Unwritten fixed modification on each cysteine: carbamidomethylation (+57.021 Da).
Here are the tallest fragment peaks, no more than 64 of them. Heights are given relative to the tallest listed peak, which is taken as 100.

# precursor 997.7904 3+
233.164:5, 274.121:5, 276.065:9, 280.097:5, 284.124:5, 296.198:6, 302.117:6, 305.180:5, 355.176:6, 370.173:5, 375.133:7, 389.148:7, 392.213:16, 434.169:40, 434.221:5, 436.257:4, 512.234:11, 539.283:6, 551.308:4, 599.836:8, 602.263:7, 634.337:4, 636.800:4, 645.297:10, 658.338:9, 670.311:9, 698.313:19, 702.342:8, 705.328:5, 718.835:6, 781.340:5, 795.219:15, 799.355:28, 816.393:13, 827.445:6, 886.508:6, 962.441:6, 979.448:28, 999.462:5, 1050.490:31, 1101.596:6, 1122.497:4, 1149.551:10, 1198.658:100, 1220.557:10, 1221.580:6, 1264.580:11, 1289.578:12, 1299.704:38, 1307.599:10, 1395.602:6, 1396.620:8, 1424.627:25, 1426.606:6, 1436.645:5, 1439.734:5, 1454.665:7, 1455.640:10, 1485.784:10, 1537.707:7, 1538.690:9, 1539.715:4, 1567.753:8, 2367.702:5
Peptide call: KLSEAESSDSSVSFICDVAYNYFSSAK
Probability: 99%
Elemental formula: C130H195N31O48S
Error: +0.1 ppm
Bonds covered: 14 of 26
Protein: E3 ubiquitin-protein ligase listerin (LTN1, O94822)
Species: Homo sapiens
Annotated peaks: [(1050.490, "y9"), (979.448, "y8"), (799.355, "y7-NH3"), (1424.627, "y12"), (392.213, "y4"), (816.393, "y7"), (1289.578, "b13-H2O"), (1264.580, "y11"), (1220.557, "b12"), (645.297, "b13-H2O 2+"), (1307.599, "b13"), (1149.551, "y10"), (1538.690, "y13 13C"), (658.338, "b6"), (1567.753, "b15"), (702.342, "y6"), (389.148, "int ICD"), (1537.707, "y13"), (602.263, "b12-NH3 2+"), (1454.665, "b14"), (375.133, "int CDV"), (1221.580, "b12 13C"), (718.835, "b14-H2O 2+"), (539.283, "y5"), (962.441, "y8-NH3"), (1436.645, "b14-H2O"), (305.180, "y3"), (1539.715, "y13 13C2")]

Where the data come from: This sample is of Homo sapiens origin. The spectra were recorded on Q Exactive.